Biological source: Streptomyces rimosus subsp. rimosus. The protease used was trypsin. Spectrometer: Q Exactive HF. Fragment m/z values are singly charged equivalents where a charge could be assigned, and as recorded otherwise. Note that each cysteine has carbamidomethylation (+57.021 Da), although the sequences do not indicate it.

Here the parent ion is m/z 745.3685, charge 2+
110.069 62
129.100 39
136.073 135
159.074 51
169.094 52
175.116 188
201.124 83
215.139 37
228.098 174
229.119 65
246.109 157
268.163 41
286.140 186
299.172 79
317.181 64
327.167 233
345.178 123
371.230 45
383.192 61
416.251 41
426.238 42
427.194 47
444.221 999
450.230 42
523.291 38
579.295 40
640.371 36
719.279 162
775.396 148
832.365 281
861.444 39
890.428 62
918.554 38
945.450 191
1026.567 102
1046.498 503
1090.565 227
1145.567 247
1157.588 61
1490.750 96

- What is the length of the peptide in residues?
  Residue count: 14.

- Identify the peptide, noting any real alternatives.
  TGSVVTLLCDPGDR
Reliability: 0.99

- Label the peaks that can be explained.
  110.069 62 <?>
129.100 39 <?>
136.073 135 <?>
159.074 51 <b2>
169.094 52 <?>
175.116 188 <y1>
201.124 83 <internal VT>
215.139 37 <internal TL>
228.098 174 <b3-H2O>
229.119 65 <?>
246.109 157 <b3>
268.163 41 <?>
286.140 186 <?>
299.172 79 <?>
317.181 64 <a4>
327.167 233 <b4-H2O>
345.178 123 <b4>
371.230 45 <?>
383.192 61 <?>
416.251 41 <?>
426.238 42 <b5-H2O>
427.194 47 <y4-NH3>
444.221 999 <y4>
450.230 42 <?>
523.291 38 <?>
579.295 40 <?>
640.371 36 <b7-H2O>
719.279 162 <y6>
775.396 148 <?>
832.365 281 <y7>
861.444 39 <?>
890.428 62 <?>
918.554 38 <?>
945.450 191 <y8>
1026.567 102 <?>
1046.498 503 <?>
1090.565 227 <?>
1145.567 247 <y10>
1157.588 61 <?>
1490.750 96 <?>

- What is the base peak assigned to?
  The ion y4 accounts for m/z 444.221: the last 4 residues (PGDR), charge 1+.